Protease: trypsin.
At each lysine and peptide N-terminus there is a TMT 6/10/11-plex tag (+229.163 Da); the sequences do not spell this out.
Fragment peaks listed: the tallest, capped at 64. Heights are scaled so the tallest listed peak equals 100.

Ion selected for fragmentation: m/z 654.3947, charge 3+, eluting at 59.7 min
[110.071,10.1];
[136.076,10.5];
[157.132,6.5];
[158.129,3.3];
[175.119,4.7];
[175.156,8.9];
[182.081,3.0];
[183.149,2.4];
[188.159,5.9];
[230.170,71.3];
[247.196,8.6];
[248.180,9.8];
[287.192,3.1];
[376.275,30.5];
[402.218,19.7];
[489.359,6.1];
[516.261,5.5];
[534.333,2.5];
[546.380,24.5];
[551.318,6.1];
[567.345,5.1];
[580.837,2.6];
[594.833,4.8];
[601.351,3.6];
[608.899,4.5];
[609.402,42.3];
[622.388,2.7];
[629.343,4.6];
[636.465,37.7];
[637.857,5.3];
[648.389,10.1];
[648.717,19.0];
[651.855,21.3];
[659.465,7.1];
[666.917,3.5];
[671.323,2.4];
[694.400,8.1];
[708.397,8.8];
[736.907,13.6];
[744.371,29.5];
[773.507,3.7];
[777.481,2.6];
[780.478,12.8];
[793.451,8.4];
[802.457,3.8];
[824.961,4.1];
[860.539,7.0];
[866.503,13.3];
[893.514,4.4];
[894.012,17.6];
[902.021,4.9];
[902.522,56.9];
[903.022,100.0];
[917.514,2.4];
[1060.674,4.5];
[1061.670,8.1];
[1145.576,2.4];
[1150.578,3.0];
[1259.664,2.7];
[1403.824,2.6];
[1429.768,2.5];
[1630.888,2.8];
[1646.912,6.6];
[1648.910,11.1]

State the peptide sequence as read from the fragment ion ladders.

Taking the precursor at m/z 654.3947 with its charge of 3+, we get a neutral mass of 1960.162 Da.

y ions, from the C-terminus, starting at water plus a proton (19.018):
y1 376.275: +357.257 = K(+229.16)
y2 489.359: +113.084 = L/I
y3 546.380: +57.021 = G
y4 659.465: +113.085 = L/I
y5 773.507: +114.042 = N
y6 860.539: +87.032 = S
From the last y ion to the intact peptide (MH+): 1100.63 = unidentified residues

Reading from the N-terminal end, the b series starts at a proton (1.007):
b1 287.192: +286.185 = G with the terminal +229.16
b2 402.218: +115.026 = D
b3 516.261: +114.043 = N
b4 629.343: +113.082 = L/I
b5 744.371: +115.028 = D

The complement of y 860.539 lies 357.27 from b 744.371: K(+229.16)

Calculated mass 1960.156 Da; matched peptide GDNLDKSNIGIK. The mass differences alone cannot distinguish L from I.

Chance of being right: 0.99
Assignments:
| m/z | ion |
|---|---|
| 230.170 | tag ion |
| 287.192 | b1 |
| 376.275 | y1 |
| 402.218 | b2 |
| 489.359 | y2 |
| 516.261 | b3 |
| 546.380 | y3 |
| 551.318 | b6++ |
| 594.833 | b7++ |
| 601.351 | a4 |
| 609.402 | y7++ |
| 629.343 | b4 |
| 648.389 | precursor-H2O+++ |
| 648.717 | precursor-NH3+++ |
| 651.855 | b8++ |
| 659.465 | y4 |
| 666.917 | y8++ |
| 708.397 | b9++ |
| 736.907 | b10++ |
| 744.371 | b5 |
| 773.507 | y5 |
| 780.478 | y10++ |
| 793.451 | b11++ |
| 860.539 | y6 |